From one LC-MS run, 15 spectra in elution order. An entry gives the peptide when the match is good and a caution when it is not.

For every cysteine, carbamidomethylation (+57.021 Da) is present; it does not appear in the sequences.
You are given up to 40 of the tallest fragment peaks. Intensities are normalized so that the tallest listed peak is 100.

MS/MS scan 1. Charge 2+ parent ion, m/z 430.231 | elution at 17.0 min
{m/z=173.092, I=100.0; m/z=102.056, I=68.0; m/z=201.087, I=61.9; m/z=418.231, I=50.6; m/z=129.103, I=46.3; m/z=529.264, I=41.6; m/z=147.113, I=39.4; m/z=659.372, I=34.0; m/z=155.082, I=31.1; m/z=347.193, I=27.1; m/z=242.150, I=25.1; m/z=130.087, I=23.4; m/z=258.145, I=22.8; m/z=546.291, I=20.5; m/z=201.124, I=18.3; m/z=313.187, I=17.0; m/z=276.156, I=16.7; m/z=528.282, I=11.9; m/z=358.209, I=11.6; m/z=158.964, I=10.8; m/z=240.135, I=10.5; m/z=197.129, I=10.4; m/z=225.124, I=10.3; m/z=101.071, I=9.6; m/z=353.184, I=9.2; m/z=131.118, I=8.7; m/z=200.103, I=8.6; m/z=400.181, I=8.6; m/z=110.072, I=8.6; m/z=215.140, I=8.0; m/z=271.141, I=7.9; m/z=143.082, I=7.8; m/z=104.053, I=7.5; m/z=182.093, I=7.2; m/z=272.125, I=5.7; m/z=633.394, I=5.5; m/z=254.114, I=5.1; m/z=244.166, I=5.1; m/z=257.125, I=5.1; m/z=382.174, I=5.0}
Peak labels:
m/z 147.113: y1
m/z 276.156: y2
m/z 347.193: y3
m/z 418.231: y4
m/z 546.291: y5
m/z 659.372: y6
m/z 201.087: b2
m/z 129.103: y1-H2O
m/z 130.087: y1-NH3
m/z 258.145: y2-H2O
m/z 528.282: y5-H2O
m/z 529.264: y5-NH3
m/z 173.092: a2
m/z 143.082: internal-AA
m/z 200.103: internal-QA
m/z 242.150: internal-IQ
m/z 254.114: internal-AAE-H2O
m/z 271.141: internal-QAA
m/z 272.125: internal-AAE
m/z 313.187: internal-IQA
m/z 400.181: internal-QAAE
m/z 101.071: imm Q
m/z 102.056: imm E
Call: AEIQAAEK
Estimated confidence: 0.99
Chemical formula: C36H62N10O14
Theoretical neutral mass: 858.4447 Da
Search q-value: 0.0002
Order not shown by the fragments: A1-E2

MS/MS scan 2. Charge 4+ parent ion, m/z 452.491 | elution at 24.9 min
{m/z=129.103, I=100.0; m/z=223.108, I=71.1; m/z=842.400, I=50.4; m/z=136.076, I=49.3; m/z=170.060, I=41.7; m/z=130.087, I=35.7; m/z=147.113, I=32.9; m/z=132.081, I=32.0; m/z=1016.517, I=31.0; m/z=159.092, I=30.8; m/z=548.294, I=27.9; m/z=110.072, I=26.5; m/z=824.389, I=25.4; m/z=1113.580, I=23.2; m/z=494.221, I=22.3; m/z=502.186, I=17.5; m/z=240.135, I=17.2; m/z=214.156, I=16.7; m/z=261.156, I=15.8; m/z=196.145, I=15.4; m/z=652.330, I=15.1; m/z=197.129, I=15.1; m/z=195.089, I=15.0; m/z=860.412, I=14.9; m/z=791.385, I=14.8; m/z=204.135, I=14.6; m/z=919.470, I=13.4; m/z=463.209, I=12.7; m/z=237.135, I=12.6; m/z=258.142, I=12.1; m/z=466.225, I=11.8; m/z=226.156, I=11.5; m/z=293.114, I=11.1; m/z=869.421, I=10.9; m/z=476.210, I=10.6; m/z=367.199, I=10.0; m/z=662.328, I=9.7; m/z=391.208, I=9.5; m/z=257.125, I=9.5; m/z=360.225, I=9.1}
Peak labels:
m/z 147.113: y1
m/z 662.328: y5
m/z 791.385: y6
m/z 919.470: y7
m/z 1016.517: y8
m/z 1113.580: y9
m/z 129.103: y1-H2O
m/z 130.087: y1-NH3
m/z 258.142: y2-H2O
m/z 548.294: y9-H2O^2
m/z 110.072: imm H
m/z 159.092: imm W
Call: WVHGITPPKEEEKEK
Estimated confidence: 0.90
Chemical formula: C82H127N21O25
Theoretical neutral mass: 1805.9312 Da
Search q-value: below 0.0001
Protein: BIG2 domain-containing protein (HMPREF9195_00010, A0AA87TFW0)
Order not shown by the fragments: W1-T6, E11-E14

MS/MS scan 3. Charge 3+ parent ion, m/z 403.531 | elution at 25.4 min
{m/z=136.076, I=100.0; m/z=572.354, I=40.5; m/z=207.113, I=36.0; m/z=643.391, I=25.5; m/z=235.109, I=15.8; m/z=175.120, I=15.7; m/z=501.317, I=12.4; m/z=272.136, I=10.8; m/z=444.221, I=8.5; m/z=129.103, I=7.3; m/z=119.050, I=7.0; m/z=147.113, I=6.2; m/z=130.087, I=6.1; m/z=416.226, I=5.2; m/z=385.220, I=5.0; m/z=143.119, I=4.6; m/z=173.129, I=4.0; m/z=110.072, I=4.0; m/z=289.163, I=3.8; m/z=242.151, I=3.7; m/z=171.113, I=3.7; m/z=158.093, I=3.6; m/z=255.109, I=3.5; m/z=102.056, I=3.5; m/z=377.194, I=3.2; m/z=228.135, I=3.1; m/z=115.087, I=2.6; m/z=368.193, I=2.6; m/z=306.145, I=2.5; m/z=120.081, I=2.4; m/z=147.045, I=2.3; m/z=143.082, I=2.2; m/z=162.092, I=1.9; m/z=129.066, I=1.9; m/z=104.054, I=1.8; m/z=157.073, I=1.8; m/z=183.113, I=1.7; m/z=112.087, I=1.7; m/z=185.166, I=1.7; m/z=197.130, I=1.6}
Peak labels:
m/z 147.113: y1
m/z 158.093: b3^2
m/z 444.221: b4
m/z 129.103: y1-H2O
m/z 130.087: y1-NH3
m/z 416.226: a4
m/z 102.056: imm E
m/z 104.054: imm M
m/z 112.087: imm R-NH3
Call: RGTEVEQMMK
Estimated confidence: 0.90
Chemical formula: C48H85N15O17S2
Theoretical neutral mass: 1207.5689 Da
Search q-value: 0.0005
Order not shown by the fragments: R1-T3, V5-M9
Likely also present: YAAVINR [z=2] - y1 175.120, b2 235.109, y2 289.163, b3 306.145, y4 501.317, y5 572.354, y6 643.391

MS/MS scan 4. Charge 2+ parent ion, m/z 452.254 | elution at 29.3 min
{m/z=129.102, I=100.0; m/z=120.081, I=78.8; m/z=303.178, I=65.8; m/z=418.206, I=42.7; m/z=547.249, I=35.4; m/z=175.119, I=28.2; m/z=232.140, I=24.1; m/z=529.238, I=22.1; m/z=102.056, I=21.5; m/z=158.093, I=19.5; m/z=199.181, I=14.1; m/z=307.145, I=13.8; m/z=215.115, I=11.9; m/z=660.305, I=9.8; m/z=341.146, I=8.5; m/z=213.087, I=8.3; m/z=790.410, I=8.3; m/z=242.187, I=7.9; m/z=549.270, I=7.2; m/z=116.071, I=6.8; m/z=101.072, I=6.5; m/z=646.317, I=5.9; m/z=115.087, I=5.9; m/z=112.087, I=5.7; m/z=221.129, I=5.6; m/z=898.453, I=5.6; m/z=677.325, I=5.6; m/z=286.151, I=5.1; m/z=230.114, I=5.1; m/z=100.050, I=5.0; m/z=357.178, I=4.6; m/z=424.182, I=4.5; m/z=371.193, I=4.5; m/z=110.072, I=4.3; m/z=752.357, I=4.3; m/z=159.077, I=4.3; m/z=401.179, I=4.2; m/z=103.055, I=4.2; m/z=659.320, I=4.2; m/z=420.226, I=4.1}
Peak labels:
m/z 307.145: y2
m/z 420.226: y3
m/z 549.270: y4
m/z 677.325: y5
m/z 790.410: y6
m/z 129.102: y1-H2O
m/z 659.320: y5-H2O
m/z 660.305: y5-NH3
m/z 199.181: a2
m/z 101.072: imm Q
m/z 102.056: imm E
Call: ILQEICK
Estimated confidence: 0.90
Chemical formula: C39H70N10O12S
Theoretical neutral mass: 902.4895 Da
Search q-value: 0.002
Protein: Phosphoribosyltransferase domain-containing protein (HMPREF9195_00348, A0AA87TFJ7)
Order not shown by the fragments: C6-K7
Likely also present: IKAEKPDQTFVEDAGR [z=4] - y1 175.119, y2 232.140, b2 242.187, y3 303.178, y4 418.206, y5 547.249, y6 646.317

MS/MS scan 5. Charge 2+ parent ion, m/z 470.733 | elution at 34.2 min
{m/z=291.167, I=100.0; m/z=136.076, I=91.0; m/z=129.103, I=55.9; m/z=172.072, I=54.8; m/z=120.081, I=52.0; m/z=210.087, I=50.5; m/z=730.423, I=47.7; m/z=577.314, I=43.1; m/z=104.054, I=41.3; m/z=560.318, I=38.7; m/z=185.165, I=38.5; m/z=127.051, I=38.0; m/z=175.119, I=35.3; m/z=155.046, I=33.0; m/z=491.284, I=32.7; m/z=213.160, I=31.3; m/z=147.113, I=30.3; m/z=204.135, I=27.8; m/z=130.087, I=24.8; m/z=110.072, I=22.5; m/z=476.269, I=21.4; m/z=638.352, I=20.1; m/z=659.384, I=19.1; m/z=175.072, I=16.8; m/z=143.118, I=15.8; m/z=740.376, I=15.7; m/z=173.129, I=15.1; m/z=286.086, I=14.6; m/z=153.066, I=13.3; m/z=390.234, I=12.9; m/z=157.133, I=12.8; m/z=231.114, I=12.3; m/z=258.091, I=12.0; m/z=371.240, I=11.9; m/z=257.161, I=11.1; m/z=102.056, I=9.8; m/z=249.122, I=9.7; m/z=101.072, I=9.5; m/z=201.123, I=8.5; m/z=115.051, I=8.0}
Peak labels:
m/z 147.113: y1
m/z 204.135: y2
m/z 291.167: y3
m/z 390.234: y4
m/z 491.284: y5
m/z 638.352: y6
m/z 172.072: b2
m/z 129.103: y1-H2O
m/z 130.087: y1-NH3
m/z 155.046: b2-NH3
m/z 286.086: b3-NH3
m/z 104.054: imm M
m/z 120.081: imm F
Call: GNMFTVSGK
Estimated confidence: 0.99
Chemical formula: C40H65N11O13S
Theoretical neutral mass: 939.4484 Da
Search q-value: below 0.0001
Protein: Uncharacterized protein (HMPREF9195_01290, A0AA87TF21)
Order not shown by the fragments: G1-N2

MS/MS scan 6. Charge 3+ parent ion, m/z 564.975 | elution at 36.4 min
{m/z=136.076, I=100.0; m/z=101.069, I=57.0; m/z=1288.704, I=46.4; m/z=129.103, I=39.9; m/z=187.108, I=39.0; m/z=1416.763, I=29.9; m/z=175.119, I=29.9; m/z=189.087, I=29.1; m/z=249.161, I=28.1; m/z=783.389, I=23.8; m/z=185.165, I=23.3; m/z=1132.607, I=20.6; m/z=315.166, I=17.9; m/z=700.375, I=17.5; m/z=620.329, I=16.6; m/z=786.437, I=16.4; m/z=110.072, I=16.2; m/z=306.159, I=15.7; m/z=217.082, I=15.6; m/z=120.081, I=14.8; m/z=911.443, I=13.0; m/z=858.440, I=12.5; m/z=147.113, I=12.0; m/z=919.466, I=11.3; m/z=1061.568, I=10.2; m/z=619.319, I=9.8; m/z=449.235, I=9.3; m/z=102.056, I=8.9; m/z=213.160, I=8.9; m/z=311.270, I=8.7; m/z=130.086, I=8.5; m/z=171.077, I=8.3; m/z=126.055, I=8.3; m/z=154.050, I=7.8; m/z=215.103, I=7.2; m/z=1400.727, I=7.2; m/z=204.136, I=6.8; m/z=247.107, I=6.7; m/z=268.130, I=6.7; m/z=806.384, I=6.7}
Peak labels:
m/z 175.119: y1
m/z 1061.568: y9
m/z 1132.607: y10
m/z 1288.704: y12
m/z 1416.763: y13
m/z 858.440: y7-NH3
m/z 700.375: y13-NH3^2
m/z 249.161: a2
m/z 315.166: internal-GVAS
m/z 102.056: imm E
m/z 136.076: imm Y
Call: YLQGVASVSTENRLR
Estimated confidence: 0.90
Chemical formula: C72H121N23O24
Theoretical neutral mass: 1691.8955 Da
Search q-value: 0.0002
Protein: 4-hydroxybutyryl-CoA dehydratase/vinylacetyl-CoA-Delta-isomerase (HMPREF9195_01869, A0AA87NQI7)
Order not shown by the fragments: Y1-L2, G4-V5, S7-L14

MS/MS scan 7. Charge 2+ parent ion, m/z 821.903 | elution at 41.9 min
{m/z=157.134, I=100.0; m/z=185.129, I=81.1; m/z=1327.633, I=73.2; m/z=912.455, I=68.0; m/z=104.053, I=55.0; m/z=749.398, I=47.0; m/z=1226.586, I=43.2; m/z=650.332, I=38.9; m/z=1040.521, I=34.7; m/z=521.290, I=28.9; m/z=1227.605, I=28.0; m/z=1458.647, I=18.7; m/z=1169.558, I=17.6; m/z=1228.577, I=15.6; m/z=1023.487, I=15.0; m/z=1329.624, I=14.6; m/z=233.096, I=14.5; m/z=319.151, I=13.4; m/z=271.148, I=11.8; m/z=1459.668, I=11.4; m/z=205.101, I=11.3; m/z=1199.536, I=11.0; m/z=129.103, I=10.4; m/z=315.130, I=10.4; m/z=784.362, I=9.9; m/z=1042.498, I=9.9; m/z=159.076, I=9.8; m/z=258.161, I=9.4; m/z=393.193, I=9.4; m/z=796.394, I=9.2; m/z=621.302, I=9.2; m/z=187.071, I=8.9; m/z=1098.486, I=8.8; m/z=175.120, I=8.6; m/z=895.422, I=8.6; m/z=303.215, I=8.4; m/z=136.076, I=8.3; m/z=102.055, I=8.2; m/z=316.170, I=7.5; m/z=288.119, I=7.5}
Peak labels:
m/z 303.215: y2
m/z 521.290: y4
m/z 650.332: y5
m/z 749.398: y6
m/z 912.455: y7
m/z 1040.521: y8
m/z 1169.558: y9
m/z 1226.586: y10
m/z 1327.633: y11
m/z 185.129: b2
m/z 316.170: b3
m/z 129.103: y1-H2O
m/z 1023.487: y8-NH3
m/z 157.134: a2
m/z 159.076: internal-TG
m/z 187.071: internal-GE
m/z 205.101: internal-MT-CO
m/z 233.096: internal-MT
m/z 288.119: internal-TGE
m/z 315.130: internal-GEQ
m/z 102.055: imm E
m/z 104.053: imm M
m/z 136.076: imm Y
Call: ALMTGEQYVESMRK
Estimated confidence: 0.99
Chemical formula: C69H115N19O23S2
Theoretical neutral mass: 1641.7855 Da
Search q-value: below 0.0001
Protein: 4-hydroxybutyryl-CoA dehydratase/vinylacetyl-CoA-Delta-isomerase (HMPREF9195_01869, A0AA87NQI7)
Order not shown by the fragments: A1-L2, S11-M12, R13-K14

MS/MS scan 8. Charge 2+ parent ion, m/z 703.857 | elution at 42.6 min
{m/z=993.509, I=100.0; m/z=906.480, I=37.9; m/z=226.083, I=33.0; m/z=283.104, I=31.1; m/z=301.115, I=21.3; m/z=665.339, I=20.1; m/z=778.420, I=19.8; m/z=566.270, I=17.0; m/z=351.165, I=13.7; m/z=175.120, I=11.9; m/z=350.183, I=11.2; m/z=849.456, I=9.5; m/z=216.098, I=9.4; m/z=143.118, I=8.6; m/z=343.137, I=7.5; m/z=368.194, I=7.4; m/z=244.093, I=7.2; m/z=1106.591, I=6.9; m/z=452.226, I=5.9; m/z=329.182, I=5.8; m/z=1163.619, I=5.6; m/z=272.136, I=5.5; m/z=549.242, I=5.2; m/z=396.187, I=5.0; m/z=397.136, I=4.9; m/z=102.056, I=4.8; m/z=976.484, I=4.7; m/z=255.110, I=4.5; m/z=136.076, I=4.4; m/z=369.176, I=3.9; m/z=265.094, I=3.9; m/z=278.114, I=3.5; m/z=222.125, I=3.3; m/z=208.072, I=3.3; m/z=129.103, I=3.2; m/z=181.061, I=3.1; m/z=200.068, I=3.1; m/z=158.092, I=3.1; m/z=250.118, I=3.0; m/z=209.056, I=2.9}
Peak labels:
m/z 175.120: y1
m/z 452.226: y3
m/z 566.270: y4
m/z 665.339: y5
m/z 778.420: y6
m/z 849.456: y7
m/z 906.480: y8
m/z 993.509: y9
m/z 1106.591: y10
m/z 1163.619: y11
m/z 244.093: b2
m/z 301.115: b3
m/z 158.092: y1-NH3
m/z 272.136: y2-NH3
m/z 549.242: y4-NH3
m/z 976.484: y9-NH3
m/z 226.083: b2-H2O
m/z 283.104: b3-H2O
m/z 396.187: b4-H2O
m/z 102.056: a1
m/z 216.098: a2
m/z 250.118: internal-NY-CO
m/z 278.114: internal-NY
m/z 329.182: internal-ISGA
m/z 136.076: imm Y
Call: ENGISGALVNYNR
Estimated confidence: 0.99
Chemical formula: C59H95N19O21
Theoretical neutral mass: 1405.6950 Da
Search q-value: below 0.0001
Order not shown by the fragments: E1-N2, Y11-N12

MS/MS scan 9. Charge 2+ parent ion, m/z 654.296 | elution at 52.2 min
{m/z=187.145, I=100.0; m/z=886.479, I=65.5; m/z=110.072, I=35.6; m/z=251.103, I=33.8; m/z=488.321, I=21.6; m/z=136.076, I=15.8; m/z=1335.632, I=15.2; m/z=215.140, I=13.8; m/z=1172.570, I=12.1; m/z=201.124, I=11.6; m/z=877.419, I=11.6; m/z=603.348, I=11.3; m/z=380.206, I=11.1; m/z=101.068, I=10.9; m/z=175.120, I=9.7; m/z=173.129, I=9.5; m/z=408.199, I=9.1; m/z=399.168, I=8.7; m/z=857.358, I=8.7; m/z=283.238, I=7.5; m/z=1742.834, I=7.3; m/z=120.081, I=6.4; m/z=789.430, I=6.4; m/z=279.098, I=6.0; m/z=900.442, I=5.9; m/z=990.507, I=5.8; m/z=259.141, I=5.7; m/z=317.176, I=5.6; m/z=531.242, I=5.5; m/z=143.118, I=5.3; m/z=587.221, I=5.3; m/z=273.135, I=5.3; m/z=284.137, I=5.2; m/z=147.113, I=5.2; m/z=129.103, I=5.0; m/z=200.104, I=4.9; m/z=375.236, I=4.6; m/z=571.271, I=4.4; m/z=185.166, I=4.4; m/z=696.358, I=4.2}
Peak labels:
m/z 147.113: y1
m/z 696.358: y6
m/z 900.442: y8
m/z 279.098: b2
m/z 129.103: y1-H2O
m/z 251.103: a2
m/z 120.081: imm F
m/z 136.076: imm Y
Call: DYEGFTGDYIK
Estimated confidence: 0.90
Chemical formula: C60H82N12O21
Theoretical neutral mass: 1306.5717 Da
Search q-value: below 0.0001
Protein: FAD-binding PCMH-type domain-containing protein (HMPREF9195_01261, A0AA87NS94)
Order not shown by the fragments: D1-Y2, G4-F5, T6-I10
Likely also present: TIAAGAHYNGDPWDIVTR [z=3] - y1 175.120, b2 215.140, y3 375.236, y4 488.321, y5 603.348, y6 789.430, y7 886.479, y10 1172.570, y11 1335.632, y16 1742.834

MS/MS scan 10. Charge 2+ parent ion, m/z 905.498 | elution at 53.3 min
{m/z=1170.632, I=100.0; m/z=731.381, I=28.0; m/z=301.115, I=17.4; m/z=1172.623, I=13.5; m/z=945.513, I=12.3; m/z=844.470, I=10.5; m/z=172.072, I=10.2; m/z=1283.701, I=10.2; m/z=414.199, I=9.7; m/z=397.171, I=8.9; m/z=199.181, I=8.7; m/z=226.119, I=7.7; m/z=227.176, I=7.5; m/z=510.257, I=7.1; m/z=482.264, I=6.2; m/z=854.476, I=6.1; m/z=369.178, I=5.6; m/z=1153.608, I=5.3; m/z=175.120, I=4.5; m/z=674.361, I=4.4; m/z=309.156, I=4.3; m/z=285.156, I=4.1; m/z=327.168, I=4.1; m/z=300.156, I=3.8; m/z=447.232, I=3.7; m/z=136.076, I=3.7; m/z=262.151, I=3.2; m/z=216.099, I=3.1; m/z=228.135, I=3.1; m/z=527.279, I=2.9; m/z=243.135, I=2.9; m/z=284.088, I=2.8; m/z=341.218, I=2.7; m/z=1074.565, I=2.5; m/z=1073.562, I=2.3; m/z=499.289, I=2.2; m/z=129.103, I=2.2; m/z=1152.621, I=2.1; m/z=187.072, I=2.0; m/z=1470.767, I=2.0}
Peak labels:
m/z 175.120: y1
m/z 262.151: y2
m/z 447.232: y4
m/z 674.361: y7
m/z 731.381: y8
m/z 844.470: y9
m/z 945.513: y10
m/z 1073.562: y11
m/z 1170.632: y12
m/z 1283.701: y13
m/z 227.176: b2
m/z 341.218: b3
m/z 527.279: b5
m/z 1152.621: y12-H2O
m/z 1153.608: y12-NH3
m/z 510.257: b5-NH3
m/z 199.181: a2
m/z 499.289: a5
m/z 172.072: internal-NG
m/z 187.072: internal-GE
m/z 216.099: internal-QS
m/z 226.119: internal-PQ
m/z 228.135: internal-LN
m/z 243.135: internal-EL
m/z 285.156: internal-LNG
m/z 300.156: internal-GEL
m/z 301.115: internal-NGE
m/z 309.156: internal-PQT-H2O
m/z 327.168: internal-PQT
m/z 414.199: internal-LNGE
m/z 1074.565: y11 iso1
Call: LLNGELPQTIGGGIGQSR
Estimated confidence: 0.99
Chemical formula: C77H132N24O26
Theoretical neutral mass: 1808.9745 Da
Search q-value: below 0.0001
Protein: Aspartate--ammonia ligase (asnA, A0AA87TEU9)
Order not shown by the fragments: G4-E5, G12-I14, G15-Q16

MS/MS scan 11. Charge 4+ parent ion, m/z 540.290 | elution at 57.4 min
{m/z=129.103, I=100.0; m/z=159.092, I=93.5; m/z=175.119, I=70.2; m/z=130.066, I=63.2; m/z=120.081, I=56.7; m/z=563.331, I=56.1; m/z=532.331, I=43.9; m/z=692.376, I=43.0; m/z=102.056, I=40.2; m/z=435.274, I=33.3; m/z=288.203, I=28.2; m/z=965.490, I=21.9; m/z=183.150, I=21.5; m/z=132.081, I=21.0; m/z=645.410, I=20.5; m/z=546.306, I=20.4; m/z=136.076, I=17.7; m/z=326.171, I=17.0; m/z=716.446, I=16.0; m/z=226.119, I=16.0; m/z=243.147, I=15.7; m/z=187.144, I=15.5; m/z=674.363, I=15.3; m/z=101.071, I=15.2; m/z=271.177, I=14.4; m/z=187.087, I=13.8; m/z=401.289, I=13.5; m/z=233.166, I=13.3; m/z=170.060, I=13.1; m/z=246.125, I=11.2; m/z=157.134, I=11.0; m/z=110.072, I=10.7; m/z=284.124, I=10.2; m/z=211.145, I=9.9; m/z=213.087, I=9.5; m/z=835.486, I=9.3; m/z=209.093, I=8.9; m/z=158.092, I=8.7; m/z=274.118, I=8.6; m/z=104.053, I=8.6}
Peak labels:
m/z 175.119: y1
m/z 288.203: y2
m/z 435.274: y3
m/z 563.331: y4
m/z 692.376: y5
m/z 965.490: y7
m/z 243.147: b2
m/z 158.092: y1-NH3
m/z 271.177: y2-NH3
m/z 546.306: y4-NH3
m/z 674.363: y5-H2O
m/z 226.119: b2-NH3
m/z 183.150: internal-PI-CO
m/z 211.145: internal-PI
m/z 213.087: internal-PD
m/z 246.125: internal-SW-CO
m/z 274.118: internal-SW
m/z 284.124: internal-PDA
m/z 326.171: internal-PID
m/z 101.071: imm Q
m/z 102.056: imm E
m/z 120.081: imm F
m/z 159.092: imm W
Call: KNPDAKPIDTISWEQFIR
Estimated confidence: 0.90
Chemical formula: C98H152N26O29
Theoretical neutral mass: 2157.1219 Da
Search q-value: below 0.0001
Protein: Uridylate kinase (HMPREF9195_01489, A0AA87NPX6)
Order not shown by the fragments: K1-N2, P3-I11, S12-W13

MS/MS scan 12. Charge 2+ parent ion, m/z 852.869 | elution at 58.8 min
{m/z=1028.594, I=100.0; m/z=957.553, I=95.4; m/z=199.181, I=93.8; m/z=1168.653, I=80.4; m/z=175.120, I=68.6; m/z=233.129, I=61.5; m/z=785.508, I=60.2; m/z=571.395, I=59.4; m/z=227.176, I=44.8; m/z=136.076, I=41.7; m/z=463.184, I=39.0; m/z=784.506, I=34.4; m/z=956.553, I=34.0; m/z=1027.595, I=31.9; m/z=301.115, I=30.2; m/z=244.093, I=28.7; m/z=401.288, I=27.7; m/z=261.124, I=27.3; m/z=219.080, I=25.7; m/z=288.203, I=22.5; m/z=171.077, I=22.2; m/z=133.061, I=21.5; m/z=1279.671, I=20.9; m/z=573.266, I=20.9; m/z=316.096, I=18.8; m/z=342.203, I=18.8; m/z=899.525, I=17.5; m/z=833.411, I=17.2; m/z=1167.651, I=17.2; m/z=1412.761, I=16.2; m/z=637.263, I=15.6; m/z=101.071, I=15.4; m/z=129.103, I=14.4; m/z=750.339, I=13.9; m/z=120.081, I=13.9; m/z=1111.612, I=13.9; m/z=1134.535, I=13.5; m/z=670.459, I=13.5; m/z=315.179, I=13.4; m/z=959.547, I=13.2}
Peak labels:
m/z 637.263: y5
m/z 750.339: y6
m/z 129.103: y1-H2O
m/z 573.266: y5-CH4SO
m/z 833.411: y7-CH4SO
m/z 1134.535: y10-CH4SO
m/z 219.080: a2
m/z 120.081: imm F
m/z 136.076: imm Y
Call: DMPYSDVFINDM(+15.99)NK
Estimated confidence: 0.60

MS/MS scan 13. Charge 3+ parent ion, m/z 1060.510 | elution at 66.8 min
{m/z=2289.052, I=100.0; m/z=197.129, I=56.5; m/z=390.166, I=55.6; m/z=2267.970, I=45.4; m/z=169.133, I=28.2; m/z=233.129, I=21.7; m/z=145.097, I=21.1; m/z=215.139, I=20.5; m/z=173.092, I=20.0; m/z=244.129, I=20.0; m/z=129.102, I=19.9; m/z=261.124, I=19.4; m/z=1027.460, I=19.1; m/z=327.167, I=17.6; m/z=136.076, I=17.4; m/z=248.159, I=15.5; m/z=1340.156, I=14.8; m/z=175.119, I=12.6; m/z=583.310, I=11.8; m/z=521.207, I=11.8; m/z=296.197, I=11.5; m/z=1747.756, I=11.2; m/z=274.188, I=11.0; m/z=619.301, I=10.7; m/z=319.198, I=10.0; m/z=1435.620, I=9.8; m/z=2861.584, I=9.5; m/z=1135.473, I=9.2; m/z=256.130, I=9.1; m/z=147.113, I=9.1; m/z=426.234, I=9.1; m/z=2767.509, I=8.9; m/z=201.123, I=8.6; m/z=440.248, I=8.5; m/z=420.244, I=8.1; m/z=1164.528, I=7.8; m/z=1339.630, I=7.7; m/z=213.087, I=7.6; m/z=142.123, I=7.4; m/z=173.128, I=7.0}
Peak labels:
m/z 175.119: y1
m/z 274.188: y2
m/z 619.301: y5
m/z 1435.620: y12
m/z 2289.052: y19
m/z 1339.630: y22^2
m/z 173.092: b2
m/z 145.097: a2
m/z 136.076: imm Y
Call: TAETVEFLPFQLRPDNPETPYDESEVR
Estimated confidence: 0.90
Chemical formula: C141H211N35O49
Theoretical neutral mass: 3178.5095 Da
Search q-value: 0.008
Protein: Flagellar M-ring protein FliF (HMPREF9195_02248, A0AA87TE27)
Order not shown by the fragments: T1-A2, E3-V5, E6-L8, P9-D15, N16-D22, E23-E25
Likely also present: ITVSGVSAPVPYEMYLCFHSDGNAYTATK [z=3] - y1 147.113, b2 215.139, y2 248.159, y3 319.198, y4 420.244, y5 583.310, y10 1027.460, y11 1164.528, y15 1747.756, y19 2267.970

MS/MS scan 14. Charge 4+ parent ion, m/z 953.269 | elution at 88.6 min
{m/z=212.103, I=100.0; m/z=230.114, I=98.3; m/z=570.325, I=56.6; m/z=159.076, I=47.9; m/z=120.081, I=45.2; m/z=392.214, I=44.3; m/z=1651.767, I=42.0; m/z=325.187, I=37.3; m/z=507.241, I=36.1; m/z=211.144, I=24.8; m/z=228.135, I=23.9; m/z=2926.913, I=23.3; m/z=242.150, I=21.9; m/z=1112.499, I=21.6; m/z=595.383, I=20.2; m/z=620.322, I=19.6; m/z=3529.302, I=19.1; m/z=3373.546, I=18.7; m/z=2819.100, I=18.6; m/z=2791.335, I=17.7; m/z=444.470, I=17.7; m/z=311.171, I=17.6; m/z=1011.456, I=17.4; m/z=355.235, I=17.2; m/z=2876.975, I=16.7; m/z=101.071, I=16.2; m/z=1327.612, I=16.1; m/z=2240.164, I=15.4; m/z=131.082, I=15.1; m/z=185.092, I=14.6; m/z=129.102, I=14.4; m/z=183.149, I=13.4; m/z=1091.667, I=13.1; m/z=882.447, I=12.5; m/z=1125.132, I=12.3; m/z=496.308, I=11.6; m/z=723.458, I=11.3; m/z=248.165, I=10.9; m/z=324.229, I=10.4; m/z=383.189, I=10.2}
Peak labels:
m/z 248.165: y2
m/z 392.214: y4
m/z 507.241: y5
m/z 620.322: y6
m/z 1011.456: y9
m/z 1112.499: y10
m/z 1327.612: y12
m/z 1651.767: y15
m/z 159.076: b2
m/z 230.114: b3
m/z 570.325: b6
m/z 129.102: y1-H2O
m/z 212.103: b3-H2O
m/z 311.171: b4-H2O
m/z 131.082: a2
m/z 183.149: internal-LP-CO
m/z 211.144: internal-LP
m/z 228.135: internal-VQ
m/z 242.150: internal-QL
m/z 324.229: internal-LLP
m/z 325.187: internal-PNL
m/z 355.235: internal-QLL
m/z 595.383: internal-PLITAV
m/z 101.071: imm Q
m/z 120.081: imm F
Call: SAAVQLLPLITAVKPELLDSVPNLSQTEFDIDGSTK
Estimated confidence: 0.90
Chemical formula: C170H281N41O57
Theoretical neutral mass: 3809.0350 Da
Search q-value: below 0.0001
Protein: Uncharacterized protein (HMPREF9195_00382, A0AA87TFM0)
Order not shown by the fragments: S1-A2, V4-L6, L7-V21, P22-L24, S25-Q26, E28-D30, G33-S34, T35-K36

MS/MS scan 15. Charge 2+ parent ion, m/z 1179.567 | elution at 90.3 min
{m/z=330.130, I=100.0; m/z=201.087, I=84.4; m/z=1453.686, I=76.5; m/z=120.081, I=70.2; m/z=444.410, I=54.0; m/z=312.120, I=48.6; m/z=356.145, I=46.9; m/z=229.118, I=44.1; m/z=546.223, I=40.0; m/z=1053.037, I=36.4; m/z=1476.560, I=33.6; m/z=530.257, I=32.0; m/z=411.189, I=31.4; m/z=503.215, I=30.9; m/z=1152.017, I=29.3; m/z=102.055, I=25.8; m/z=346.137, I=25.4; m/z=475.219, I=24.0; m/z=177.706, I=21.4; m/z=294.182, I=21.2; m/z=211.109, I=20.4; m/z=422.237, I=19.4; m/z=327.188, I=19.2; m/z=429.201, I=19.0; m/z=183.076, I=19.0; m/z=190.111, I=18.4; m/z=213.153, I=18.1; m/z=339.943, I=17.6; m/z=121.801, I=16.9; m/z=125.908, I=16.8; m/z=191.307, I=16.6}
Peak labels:
m/z 294.182: y2
m/z 422.237: y4
m/z 1453.686: y12
m/z 201.087: b2
m/z 330.130: b3
m/z 429.201: b4
m/z 183.076: b2-H2O
m/z 312.120: b3-H2O
m/z 411.189: b4-H2O
m/z 102.055: a1
m/z 211.109: internal-EV-H2O
m/z 229.118: internal-EV
m/z 356.145: internal-PEE
m/z 503.215: internal-PEEF
m/z 120.081: imm F
Call: EAEVESFIPEEFWTLEGAFK
Estimated confidence: 0.90
Chemical formula: C111H156N22O35
Theoretical neutral mass: 2357.1103 Da
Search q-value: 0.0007
Protein: DNA topoisomerase 1 (topA, A0AA87NPK7)
Order not shown by the fragments: E1-A2, E5-I8, P9-E16, G17-A18, F19-K20

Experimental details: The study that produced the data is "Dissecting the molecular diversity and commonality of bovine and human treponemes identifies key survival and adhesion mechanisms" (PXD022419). Experimental condition: material: cell pellet. The proteins had been digested by trypsin. Measured on Q Exactive.